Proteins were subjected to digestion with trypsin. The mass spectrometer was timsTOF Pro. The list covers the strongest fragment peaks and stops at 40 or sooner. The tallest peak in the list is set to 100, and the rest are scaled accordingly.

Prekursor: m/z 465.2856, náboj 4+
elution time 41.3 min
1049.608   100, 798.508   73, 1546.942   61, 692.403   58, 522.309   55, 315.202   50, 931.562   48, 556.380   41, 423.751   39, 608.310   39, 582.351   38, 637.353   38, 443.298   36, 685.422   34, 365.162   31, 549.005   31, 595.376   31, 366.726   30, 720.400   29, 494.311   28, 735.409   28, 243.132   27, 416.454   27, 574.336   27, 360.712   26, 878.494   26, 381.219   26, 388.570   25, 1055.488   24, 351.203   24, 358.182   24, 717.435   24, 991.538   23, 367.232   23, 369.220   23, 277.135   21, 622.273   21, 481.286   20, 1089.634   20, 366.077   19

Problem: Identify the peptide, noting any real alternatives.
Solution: {"TLPIGTIIHNIELKPAK": "very strong"}

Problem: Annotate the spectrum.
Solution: [(315.202, "y3"), (443.298, "y4"), (556.380, "y5"), (685.422, "y6"), (717.435, "y13^2+"), (798.508, "y7"), (1049.608, "y9"), (1546.942, "y14")]

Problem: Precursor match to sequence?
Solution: Since the calculated m/z is 465.2845, the error works out to +2.4 ppm.